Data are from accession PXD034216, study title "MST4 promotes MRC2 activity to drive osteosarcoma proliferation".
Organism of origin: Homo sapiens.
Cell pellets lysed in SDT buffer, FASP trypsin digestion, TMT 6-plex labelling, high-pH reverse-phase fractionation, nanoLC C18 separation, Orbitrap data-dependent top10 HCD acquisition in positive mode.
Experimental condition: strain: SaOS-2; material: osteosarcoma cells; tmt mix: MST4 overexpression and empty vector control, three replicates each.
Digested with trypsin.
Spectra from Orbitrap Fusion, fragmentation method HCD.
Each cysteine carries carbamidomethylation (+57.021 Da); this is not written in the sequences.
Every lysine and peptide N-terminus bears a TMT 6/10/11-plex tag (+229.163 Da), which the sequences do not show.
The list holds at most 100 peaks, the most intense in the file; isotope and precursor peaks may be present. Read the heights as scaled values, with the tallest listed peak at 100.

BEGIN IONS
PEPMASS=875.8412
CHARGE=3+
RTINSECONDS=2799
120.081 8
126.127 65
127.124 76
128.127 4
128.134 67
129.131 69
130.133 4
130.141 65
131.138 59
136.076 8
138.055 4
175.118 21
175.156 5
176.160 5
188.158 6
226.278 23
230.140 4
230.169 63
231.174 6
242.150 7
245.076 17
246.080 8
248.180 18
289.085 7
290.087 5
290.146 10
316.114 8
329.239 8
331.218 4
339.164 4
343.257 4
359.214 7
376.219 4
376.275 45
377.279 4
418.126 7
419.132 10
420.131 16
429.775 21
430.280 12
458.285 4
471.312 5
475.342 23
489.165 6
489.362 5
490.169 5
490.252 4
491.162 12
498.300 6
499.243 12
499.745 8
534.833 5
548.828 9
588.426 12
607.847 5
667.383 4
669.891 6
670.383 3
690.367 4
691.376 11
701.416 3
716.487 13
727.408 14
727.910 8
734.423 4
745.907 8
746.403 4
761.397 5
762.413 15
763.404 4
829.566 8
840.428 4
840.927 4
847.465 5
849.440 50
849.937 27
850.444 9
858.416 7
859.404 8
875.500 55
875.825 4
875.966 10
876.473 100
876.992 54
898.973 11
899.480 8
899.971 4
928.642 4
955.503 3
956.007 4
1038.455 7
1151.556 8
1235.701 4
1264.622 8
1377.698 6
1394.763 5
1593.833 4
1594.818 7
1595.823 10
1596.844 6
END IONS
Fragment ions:
376.275,y1
475.342,y2
588.426,y3
716.487,y4
829.566,y5
928.642,y6
329.239,b1
429.775,b4²⁺
498.300,b5²⁺
548.828,b6²⁺
669.891,b8²⁺
727.408,b9²⁺
849.440,b11²⁺
898.973,b12²⁺
955.503,b13²⁺
840.428,b11-H2O²⁺
230.169,tag ion
126.127,reporter ion
127.124,reporter ion
128.127,reporter ion
128.134,reporter ion
129.131,reporter ion
130.133,reporter ion
130.141,reporter ion
131.138,reporter ion
231.174,tag ion M+1
377.279,y1 M+1
430.280,b4²⁺ M+1
727.910,b9²⁺ M+1
840.927,b11-H2O²⁺ M+1
849.937,b11²⁺ M+1
850.444,b11²⁺ M+2
899.480,b12²⁺ M+1
956.007,b13²⁺ M+1
Putative peptide: VGKDHTLEDEDVIQIVK 99%
Elemental formula: C108[13C]12H200N25[15N]3O36
Precursor error: +0.9 ppm
Bonds covered: 12 of 16
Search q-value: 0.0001
Source protein: Developmentally-regulated GTP-binding protein 1 (DRG1, Q9Y295)
Position in protein: 350-366
Protein's organism: Homo sapiens
Precursor neutral mass: 2624.502 Da
Residues the ladder does not order: G2-D4, L7-E8, E10-D11